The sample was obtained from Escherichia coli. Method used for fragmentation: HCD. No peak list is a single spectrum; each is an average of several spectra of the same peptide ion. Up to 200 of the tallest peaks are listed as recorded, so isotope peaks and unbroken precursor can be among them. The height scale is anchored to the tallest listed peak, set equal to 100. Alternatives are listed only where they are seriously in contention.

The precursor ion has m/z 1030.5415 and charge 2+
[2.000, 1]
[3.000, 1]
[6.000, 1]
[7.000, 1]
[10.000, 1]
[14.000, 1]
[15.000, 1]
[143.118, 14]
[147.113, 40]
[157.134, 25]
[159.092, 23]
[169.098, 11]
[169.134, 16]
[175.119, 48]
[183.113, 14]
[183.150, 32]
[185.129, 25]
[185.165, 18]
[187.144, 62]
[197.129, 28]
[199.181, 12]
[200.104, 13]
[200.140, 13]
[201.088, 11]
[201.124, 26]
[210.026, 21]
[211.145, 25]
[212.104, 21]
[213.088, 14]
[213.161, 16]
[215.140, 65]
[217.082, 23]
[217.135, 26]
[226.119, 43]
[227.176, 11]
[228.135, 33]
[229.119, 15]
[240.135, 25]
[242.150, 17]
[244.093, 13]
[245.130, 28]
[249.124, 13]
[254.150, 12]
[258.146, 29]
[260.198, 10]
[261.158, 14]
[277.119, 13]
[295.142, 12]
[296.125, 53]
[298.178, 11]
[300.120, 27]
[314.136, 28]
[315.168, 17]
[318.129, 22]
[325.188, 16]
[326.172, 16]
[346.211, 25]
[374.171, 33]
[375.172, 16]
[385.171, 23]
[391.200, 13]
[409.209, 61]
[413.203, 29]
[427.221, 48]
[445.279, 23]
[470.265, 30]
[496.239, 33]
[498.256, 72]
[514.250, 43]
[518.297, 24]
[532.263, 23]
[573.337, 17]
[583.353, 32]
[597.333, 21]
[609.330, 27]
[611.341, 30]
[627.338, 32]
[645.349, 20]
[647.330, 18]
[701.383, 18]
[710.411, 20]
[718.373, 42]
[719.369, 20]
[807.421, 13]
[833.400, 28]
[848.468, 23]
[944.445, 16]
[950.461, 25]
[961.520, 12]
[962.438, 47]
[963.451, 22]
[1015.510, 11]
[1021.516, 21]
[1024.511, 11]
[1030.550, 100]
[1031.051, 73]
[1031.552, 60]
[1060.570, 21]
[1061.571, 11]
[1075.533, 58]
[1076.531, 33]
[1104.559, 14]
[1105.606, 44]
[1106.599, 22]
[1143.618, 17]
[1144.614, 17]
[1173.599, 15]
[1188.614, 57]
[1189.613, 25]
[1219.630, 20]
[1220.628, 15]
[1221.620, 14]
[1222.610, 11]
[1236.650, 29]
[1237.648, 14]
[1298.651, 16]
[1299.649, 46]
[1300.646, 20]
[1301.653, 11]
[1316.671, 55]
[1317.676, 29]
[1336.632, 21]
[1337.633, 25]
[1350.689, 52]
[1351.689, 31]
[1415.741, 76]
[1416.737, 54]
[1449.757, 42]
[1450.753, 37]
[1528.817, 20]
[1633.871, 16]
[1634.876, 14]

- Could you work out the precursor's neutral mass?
  M = (m/z − 1.00728) × 2 = 2059.068 Da.

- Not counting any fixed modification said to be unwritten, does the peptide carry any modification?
  No.

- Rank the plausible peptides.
    TLSETIVQLIEDAENKEK	99%

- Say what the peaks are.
  147.11 (y1), 187.14 (a2), 197.13 (b2-H2O), 215.14 (b2), 258.15 (y2-H2O), 300.12 (internal SET-H2O), 318.13 (internal SET), 413.20 (b4-H2O), 514.25 (b5-H2O), 518.30 (y4), 532.26 (b5), 627.34 (b6-H2O), 645.35 (b6), 647.33 (y5), 718.37 (y6), 719.37 (y6 isotope), 833.40 (y7), 944.45 (y8-H2O), 962.44 (y8), 963.45 (y8 isotope), 1030.55 (parent++), 1031.05 (parent++ isotope), 1031.55 (parent++ 2nd isotope), 1075.53 (y9), 1076.53 (y9 isotope), 1188.61 (y10), 1189.61 (y10 isotope), 1298.65 (y11-H2O), 1299.65 (y11-NH3), 1300.65 (y11-NH3 isotope), 1301.65 (y11-NH3 2nd isotope), 1316.67 (y11), 1317.68 (y11 isotope), 1415.74 (y12), 1416.74 (y12 isotope), 1528.82 (y13)

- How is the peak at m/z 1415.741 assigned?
  Ion: y12. m/z: 1415.741. Corresponds to the last 12 residues (VQLIEDAENKEK), charge 1+.

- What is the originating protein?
  Macrodomain Ter protein (matP, P0A8N0), residues 114 to 131.

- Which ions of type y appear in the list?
  y1, y4, y5, y6, y7, y8, y9, y10, y11, y12 and y13.